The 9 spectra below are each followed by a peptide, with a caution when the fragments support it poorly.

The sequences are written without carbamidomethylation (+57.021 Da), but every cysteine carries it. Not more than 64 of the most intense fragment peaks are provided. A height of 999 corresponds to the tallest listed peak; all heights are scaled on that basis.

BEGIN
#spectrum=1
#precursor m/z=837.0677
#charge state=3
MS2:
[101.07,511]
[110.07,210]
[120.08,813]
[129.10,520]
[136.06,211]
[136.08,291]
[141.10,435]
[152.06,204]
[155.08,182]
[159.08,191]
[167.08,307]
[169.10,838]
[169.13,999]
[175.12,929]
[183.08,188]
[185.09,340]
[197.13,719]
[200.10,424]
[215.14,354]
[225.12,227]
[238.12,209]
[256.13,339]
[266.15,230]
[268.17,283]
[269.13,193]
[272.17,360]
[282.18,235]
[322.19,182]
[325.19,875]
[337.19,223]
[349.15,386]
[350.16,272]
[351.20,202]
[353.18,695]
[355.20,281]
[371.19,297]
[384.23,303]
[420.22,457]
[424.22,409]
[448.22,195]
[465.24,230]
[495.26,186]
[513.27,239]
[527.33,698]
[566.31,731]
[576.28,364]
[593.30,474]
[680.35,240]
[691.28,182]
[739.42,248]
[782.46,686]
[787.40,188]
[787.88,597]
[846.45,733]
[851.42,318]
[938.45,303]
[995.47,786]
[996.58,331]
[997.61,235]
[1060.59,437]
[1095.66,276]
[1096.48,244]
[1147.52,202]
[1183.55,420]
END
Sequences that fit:
  QAS(ph)PVQPVASPALSTGSGNNPFFR (0.95)
  QASPVQPVAS(ph)PALSTGSGNNPFFR (0.05)
Molecular formula: C107H166N31O37P
Calculated mass: 2508.1799 Da
Annotation, taking the likeliest candidate:
- 175.12: y1
- 322.19: y2
- 566.31: y4
- 680.35: y5
- 851.42: y7
- 938.45: y8
- 995.47: y9
- 1183.55: y11
- 200.10: b2
- 691.28: b6
- 183.08: b2-NH3
- 269.13: b3-H3PO4
- 465.24: b5-H3PO4
- 593.30: b6-H3PO4
- 101.07: a1
- 238.12: internal ASP-H2O
- 256.13: internal ASP
- 268.17: internal PVA
- 282.18: internal PAL
- 325.19: internal PVQ
- 120.08: immonium F

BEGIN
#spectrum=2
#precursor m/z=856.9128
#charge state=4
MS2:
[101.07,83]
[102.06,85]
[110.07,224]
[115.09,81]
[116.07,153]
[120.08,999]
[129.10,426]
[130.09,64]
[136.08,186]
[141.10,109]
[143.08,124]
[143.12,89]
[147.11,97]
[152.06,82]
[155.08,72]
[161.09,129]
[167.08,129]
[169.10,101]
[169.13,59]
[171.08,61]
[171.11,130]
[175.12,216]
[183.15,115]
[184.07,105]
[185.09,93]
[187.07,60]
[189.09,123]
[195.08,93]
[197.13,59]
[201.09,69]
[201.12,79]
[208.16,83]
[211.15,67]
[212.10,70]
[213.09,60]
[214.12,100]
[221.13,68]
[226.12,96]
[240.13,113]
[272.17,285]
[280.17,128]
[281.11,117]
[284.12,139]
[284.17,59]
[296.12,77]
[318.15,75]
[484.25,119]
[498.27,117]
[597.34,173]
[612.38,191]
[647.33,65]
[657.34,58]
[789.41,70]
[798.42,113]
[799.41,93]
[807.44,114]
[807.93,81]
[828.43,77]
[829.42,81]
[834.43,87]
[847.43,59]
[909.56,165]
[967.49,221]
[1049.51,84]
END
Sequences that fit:
  STFTDDAVVEALKS(ph)PTKIPS(ph)PLPASDVPEPR (0.35)
  STFTDDAVVEALKSPT(ph)KIPS(ph)PLPASDVPEPR (0.05)
Annotation, taking the likeliest candidate:
- 175.12: y1
- 272.17: y2
- 498.27: y4
- 597.34: y5
- 799.41: y7
- 967.49: y9
- 484.25: y9 2+
- 189.09: b2
- 171.08: b2-H2O
- 318.15: b3-H2O
- 161.09: a2
- 102.06: immonium E
- 120.08: immonium F

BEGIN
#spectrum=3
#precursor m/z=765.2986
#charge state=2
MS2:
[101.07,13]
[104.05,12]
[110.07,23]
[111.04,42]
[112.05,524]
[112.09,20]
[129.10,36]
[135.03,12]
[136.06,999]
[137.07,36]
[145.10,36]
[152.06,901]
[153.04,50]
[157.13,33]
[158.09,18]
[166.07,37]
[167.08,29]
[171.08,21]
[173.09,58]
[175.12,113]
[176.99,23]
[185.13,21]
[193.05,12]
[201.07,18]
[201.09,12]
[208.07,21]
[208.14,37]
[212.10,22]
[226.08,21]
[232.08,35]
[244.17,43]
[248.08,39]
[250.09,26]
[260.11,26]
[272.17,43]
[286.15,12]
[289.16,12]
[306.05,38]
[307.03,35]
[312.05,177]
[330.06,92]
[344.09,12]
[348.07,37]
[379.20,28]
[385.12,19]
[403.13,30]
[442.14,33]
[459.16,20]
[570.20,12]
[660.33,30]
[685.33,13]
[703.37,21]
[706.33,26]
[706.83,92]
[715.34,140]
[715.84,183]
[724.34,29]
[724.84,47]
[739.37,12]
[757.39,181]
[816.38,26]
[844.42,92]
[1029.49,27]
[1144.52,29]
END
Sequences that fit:
  S(ph)SMDGQSPPTTADR (0.65)
  SS(ph)MDGQSPPTTADR (0.25)
Annotation, taking the likeliest candidate:
- 175.12: y1
- 660.33: y6
- 757.39: y7
- 379.20: y7 2+
- 844.42: y8
- 1029.49: y10
- 1144.52: y11
- 158.09: y1-NH3
- 739.37: y7-H2O
- 403.13: b4-H3PO4
- 101.07: immonium Q
- 104.05: immonium M
- 112.09: immonium R-NH3

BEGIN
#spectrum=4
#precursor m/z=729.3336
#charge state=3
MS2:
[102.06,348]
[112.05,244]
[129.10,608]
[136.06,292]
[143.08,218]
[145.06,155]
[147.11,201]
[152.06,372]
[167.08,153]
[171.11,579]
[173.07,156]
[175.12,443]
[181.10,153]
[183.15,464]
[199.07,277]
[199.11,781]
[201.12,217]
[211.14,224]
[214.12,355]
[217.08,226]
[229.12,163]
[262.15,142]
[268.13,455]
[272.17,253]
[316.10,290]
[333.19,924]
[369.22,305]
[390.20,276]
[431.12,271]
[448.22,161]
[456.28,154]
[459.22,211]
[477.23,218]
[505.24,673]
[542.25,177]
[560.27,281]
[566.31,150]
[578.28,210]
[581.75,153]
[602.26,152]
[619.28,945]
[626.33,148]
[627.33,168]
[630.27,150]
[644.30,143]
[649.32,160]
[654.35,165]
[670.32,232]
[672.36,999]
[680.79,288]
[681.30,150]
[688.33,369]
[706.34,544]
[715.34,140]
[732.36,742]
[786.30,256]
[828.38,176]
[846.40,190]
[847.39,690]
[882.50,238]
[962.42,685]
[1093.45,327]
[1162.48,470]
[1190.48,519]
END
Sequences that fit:
  KVEVSEPLSGSES(ph)AGATSGGEK (0.70)
  KVEVSEPLS(ph)GSESAGATSGGEK (0.10)
  KVEVSEPLSGS(ph)ESAGATSGGEK (0.10)
Annotation, taking the likeliest candidate:
- 147.11: y1
- 390.20: y4
- 477.23: y5
- 578.28: y6
- 649.32: y7
- 706.34: y8
- 456.28: b4
- 672.36: b6
- 882.50: b8
- 129.10: y1-H2O
- 459.22: y5-H2O
- 560.27: y6-H2O
- 688.33: y8-H2O
- 846.40: y10-H3PO4
- 211.14: b2-NH3
- 654.35: b6-H2O
- 102.06: immonium E

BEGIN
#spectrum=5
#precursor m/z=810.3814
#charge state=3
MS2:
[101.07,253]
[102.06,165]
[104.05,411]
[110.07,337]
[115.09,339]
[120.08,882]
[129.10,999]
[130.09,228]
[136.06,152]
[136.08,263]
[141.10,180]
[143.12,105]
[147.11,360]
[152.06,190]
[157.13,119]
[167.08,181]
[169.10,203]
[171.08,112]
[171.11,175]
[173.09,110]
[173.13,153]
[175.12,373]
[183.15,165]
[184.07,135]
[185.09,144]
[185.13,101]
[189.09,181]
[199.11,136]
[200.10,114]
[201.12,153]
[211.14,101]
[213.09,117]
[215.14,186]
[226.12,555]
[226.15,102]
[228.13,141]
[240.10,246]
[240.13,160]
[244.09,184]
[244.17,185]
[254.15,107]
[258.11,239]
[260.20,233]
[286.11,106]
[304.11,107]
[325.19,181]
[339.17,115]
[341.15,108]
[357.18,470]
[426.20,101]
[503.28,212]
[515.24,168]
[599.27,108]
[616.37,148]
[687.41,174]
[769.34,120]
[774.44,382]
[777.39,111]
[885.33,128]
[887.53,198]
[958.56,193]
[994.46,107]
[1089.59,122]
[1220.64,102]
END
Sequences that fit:
  STS(ph)VSLDDPQVMMAISALNELK (0.60)
  STSVS(ph)LDDPQVMMAISALNELK (0.25)
  S(ph)TSVSLDDPQVMMAISALNELK (0.10)
Annotation, taking the likeliest candidate:
- 147.11: y1
- 260.20: y2
- 503.28: y4
- 616.37: y5
- 687.41: y6
- 774.44: y7
- 887.53: y8
- 958.56: y9
- 1089.59: y10
- 1220.64: y11
- 189.09: b2
- 885.33: b8
- 129.10: y1-H2O
- 130.09: y1-NH3
- 171.08: b2-H2O
- 258.11: b3-H3PO4
- 357.18: b4-H3PO4
- 325.19: internal PQV
- 341.15: internal DPQ
- 101.07: immonium Q
- 102.06: immonium E
- 104.05: immonium M

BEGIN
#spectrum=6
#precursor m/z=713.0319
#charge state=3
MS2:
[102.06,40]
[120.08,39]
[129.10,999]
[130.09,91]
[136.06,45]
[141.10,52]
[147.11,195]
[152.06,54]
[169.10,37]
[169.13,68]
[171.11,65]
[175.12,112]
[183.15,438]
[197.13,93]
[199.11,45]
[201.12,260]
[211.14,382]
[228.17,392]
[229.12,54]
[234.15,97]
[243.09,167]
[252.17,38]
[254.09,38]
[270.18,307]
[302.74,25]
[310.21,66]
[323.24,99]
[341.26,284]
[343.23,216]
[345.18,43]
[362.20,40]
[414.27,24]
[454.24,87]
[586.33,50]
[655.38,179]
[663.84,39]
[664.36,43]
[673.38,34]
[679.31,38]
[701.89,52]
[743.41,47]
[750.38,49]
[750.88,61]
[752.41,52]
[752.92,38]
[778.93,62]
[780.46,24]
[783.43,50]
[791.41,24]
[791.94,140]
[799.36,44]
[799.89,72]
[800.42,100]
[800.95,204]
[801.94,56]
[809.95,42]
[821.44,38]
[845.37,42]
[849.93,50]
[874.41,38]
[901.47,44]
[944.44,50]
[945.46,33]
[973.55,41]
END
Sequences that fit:
  VKIPTGPAATS(ph)RPVS(ph)TAPVK (0.30)
  VKIPTGPAATS(ph)RPVST(ph)APVK (0.15)
  VKIPTGPAAT(ph)SRPVS(ph)TAPVK (0.15)
  VKIPTGPAAT(ph)SRPVST(ph)APVK (0.10)
Annotation, taking the likeliest candidate:
- 147.11: y1
- 343.23: y3
- 414.27: y4
- 228.17: b2
- 341.26: b3
- 270.18: b5 2+
- 129.10: y1-H2O
- 130.09: y1-NH3
- 780.46: y8-H3PO4
- 750.88: y15-H3PO4 2+
- 849.93: y17-H3PO4 2+
- 211.14: b2-NH3
- 323.24: b3-H2O

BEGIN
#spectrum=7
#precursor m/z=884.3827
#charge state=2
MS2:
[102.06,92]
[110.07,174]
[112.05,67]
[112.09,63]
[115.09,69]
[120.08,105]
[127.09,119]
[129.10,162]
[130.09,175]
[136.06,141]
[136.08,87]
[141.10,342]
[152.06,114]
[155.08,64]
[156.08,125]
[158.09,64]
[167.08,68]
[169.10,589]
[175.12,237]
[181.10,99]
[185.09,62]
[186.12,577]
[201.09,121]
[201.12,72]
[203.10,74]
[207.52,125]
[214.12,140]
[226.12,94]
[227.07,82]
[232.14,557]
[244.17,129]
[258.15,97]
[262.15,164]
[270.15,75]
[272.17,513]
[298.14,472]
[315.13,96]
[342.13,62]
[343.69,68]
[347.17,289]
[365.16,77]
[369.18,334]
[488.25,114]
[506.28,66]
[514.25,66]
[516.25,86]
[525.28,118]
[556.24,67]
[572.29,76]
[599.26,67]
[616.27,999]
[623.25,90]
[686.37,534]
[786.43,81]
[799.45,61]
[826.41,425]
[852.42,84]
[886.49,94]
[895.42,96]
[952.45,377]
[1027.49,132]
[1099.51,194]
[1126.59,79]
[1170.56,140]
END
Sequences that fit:
  TTPAEAFGS(ph)PIPGDDGR (0.99)
Molecular formula: C72H111N20O30P
Calculated mass: 1766.7513 Da
Annotation:
- 175.12: y1
- 232.14: y2
- 347.17: y3
- 616.27: y6
- 826.41: y8
- 599.26: y11 2+
- 203.10: b2
- 158.09: y1-NH3
- 895.42: y9-H3PO4
- 952.45: y10-H3PO4
- 1099.51: y11-H3PO4
- 1170.56: y12-H3PO4
- 185.09: b2-H2O
- 270.15: internal TPA
- 298.14: internal PAE
- 369.18: internal PAEA
- 516.25: internal PAEAF
- 102.06: immonium E
- 112.09: immonium R-NH3
- 120.08: immonium F

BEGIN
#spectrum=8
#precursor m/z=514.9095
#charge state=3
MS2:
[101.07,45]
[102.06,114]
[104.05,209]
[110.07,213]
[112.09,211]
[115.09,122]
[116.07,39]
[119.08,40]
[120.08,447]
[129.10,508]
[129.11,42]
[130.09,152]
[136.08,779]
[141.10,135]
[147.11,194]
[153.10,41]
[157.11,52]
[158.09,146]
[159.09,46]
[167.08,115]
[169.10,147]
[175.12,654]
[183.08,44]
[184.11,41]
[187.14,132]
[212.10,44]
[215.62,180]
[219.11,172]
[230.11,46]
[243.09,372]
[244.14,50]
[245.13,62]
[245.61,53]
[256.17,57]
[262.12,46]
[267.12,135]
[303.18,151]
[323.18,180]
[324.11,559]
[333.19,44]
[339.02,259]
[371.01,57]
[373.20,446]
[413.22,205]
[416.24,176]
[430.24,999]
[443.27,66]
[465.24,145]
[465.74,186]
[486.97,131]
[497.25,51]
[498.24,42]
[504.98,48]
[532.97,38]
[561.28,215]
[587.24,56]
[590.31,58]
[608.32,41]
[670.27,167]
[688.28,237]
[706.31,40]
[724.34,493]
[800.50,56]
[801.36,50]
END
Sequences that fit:
  RS(ph)PPSTIYMPASR (0.90)
  RSPPS(ph)TIYMPASR (0.05)
Molecular formula: C63H104N19O22PS
Calculated mass: 1541.7062 Da
Annotation, taking the likeliest candidate:
- 175.12: y1
- 333.19: y3
- 430.24: y4
- 215.62: y4 2+
- 561.28: y5
- 724.34: y6
- 324.11: b2
- 157.11: y1-H2O
- 158.09: y1-NH3
- 244.14: y2-H2O
- 245.13: y2-NH3
- 413.22: y4-NH3
- 323.18: b3-H3PO4
- 587.24: b5-H2O
- 608.32: b6-H3PO4
- 688.28: b6-H2O
- 801.36: b7-H2O
- 129.11: a1
- 141.10: internal PA-CO
- 169.10: internal PA
- 104.05: immonium M
- 112.09: immonium R-NH3
- 136.08: immonium Y

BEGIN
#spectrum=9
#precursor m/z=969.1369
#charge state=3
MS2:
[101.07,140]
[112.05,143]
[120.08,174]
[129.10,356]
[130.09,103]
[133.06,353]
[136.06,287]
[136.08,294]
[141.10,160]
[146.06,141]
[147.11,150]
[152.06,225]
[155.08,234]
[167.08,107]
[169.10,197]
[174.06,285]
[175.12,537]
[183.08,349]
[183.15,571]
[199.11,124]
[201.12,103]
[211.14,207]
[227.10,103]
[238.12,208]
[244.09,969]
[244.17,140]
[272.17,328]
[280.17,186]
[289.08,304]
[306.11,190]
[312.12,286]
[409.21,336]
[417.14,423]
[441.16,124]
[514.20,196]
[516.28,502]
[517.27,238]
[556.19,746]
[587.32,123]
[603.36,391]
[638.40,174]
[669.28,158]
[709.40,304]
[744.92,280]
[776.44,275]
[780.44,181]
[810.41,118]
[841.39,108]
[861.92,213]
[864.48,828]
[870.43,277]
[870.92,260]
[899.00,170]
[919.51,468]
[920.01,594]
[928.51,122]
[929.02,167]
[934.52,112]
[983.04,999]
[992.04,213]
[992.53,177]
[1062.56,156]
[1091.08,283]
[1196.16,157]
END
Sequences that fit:
  (ac)-MDQPISEPAS(ph)PAAAPDVTPNRPPAVVR (0.99)
Molecular formula: C122H198N35O43PS
Calculated mass: 2904.3841 Da
Annotation:
- 175.12: y1
- 638.40: y6
- 603.36: y11 2+
- 709.40: y13 2+
- 744.92: y14 2+
- 780.44: y15 2+
- 864.48: y17 2+
- 174.06: b1
- 289.08: b2
- 417.14: b3
- 514.20: b4
- 899.00: y18-H3PO4 2+
- 934.52: y19-H3PO4 2+
- 983.04: y20-H3PO4 2+
- 1091.08: y22-H3PO4 2+
- 1196.16: y24-H3PO4 2+
- 146.06: a1
- 101.07: immonium Q

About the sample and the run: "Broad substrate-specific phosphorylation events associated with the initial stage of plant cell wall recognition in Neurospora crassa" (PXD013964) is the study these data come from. Sample source (organism): Neurospora crassa. The proteins underwent trypsin digestion. Instrument used: Q Exactive.